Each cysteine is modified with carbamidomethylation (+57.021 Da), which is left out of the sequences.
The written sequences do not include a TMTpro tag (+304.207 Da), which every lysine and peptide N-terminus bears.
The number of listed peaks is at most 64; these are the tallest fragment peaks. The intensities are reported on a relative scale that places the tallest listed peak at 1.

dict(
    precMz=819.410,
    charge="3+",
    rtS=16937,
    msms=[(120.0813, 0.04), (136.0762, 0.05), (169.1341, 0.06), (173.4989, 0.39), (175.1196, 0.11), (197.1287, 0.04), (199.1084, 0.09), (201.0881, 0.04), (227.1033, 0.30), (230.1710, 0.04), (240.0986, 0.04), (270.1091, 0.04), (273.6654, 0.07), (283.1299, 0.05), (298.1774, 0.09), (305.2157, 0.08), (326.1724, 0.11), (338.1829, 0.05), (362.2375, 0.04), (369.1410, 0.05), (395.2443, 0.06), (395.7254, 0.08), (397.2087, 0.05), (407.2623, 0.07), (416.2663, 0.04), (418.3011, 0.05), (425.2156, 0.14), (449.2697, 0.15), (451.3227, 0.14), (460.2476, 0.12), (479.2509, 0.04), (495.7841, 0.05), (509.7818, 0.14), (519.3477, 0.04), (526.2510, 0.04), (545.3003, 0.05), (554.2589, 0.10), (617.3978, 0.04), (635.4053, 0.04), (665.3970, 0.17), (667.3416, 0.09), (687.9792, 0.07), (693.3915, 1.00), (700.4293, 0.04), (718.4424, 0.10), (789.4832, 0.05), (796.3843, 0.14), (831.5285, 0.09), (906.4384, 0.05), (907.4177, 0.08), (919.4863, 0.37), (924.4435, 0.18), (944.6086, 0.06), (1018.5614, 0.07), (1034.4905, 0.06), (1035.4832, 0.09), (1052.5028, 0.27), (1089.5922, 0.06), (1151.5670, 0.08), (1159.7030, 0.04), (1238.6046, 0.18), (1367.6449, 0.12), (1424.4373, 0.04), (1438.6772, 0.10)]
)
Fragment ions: b(4) at 693.3915, b(6) at 919.4863, int PE at 227.1033, y(8) at 1052.5028, y(7) at 924.4435, y(10) at 1238.6046, a(4) at 665.3970, b(2) at 449.2697, y(6) at 796.3843, y(3) at 425.2156, y(11) at 1367.6449, int PEV at 326.1724, y(1) at 175.1196, y(4) at 554.2589, y(12) at 1438.6772, y(5) at 667.3416, int PE-CO at 199.1084, y(8)-NH3 at 1035.4832, y(9) at 1151.5670, whole tag at 305.2157, y(7)-NH3 at 907.4177, b(7) at 1018.5614, y(8)-H2O at 1034.4905, b(8) at 1089.5922, y(2) at 338.1829, immonium Y at 136.0762, int PEVA at 397.2087, y(7)-H2O at 906.4384, immonium F at 120.0813, b(1) at 362.2375, int PEVAE at 526.2510, int AE at 201.0881
Possible peptides:
#1 GSPFPEVAESVQQELESYR - firm, 99%
Modifications: only the fixed ones
Elemental formula: C102[13C]7H167N25[15N]2O37
Monoisotopic mass: 2455.2192 Da
Cleavages seen: 16 of 18
From protein: Sec1 family domain-containing protein 1 (Scfd1, Q8BRF7)
Organism: Mus musculus
Measured neutral mass: 2455.208 Da
Order not fixed by the main ion series: P3-F4, P5-E6

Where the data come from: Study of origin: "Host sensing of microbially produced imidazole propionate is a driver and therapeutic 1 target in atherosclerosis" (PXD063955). Organism: Mus musculus. Proteolysis was carried out with trypsin. Run on Orbitrap Fusion, fragmented with HCD.